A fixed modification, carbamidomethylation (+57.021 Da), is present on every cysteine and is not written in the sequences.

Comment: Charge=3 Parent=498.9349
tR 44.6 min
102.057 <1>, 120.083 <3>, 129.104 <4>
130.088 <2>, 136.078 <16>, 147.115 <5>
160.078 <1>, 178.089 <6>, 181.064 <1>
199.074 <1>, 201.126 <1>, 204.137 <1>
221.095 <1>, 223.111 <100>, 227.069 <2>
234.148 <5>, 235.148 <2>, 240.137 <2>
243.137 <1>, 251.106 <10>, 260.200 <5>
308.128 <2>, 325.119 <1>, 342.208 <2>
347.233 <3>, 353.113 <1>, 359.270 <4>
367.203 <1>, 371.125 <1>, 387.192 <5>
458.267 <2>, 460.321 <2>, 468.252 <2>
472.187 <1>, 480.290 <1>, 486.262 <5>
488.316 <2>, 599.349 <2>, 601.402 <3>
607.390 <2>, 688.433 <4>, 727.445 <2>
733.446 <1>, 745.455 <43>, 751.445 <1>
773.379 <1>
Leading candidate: VKLDSDDLELYGK [0.90]
Share of listed intensity explained: 15% | Organism: Carnobacterium divergens | Residues the ladder does not order: V1-D7, L8-E9
Fragment annotation:
| m/z | ion |
|---|---|
| 102.057 | immonium E |
| 129.104 | y(1)-H2O+ |
| 130.088 | y(1)-NH3+ |
| 136.078 | immonium Y |
| 147.115 | y(1)+ |
| 204.137 | y(2)+ |
| 367.203 | y(3)+ |
| 387.192 | b(7)++ |
| 480.290 | y(4)+ |
| 773.379 | b(7)+ |
Another precursor seems to contribute: SYGSLEVLK (2+), giving b(2)+ 251.106, y(2)+ 260.200, b(3)+ 308.128, y(3)+ 359.270, y(4)+ 488.316, y(5)+ 601.402, y(6)+ 688.433, y(7)+ 745.455

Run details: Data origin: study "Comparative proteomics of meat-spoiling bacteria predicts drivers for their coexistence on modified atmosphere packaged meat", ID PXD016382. Conditions of this sample: material: bacterial cells; medium: meat simulation medium; time: exponential growth phase. The digesting enzyme was trypsin. The instrument in this experiment was Q Exactive HF-X; ions were fragmented by HCD.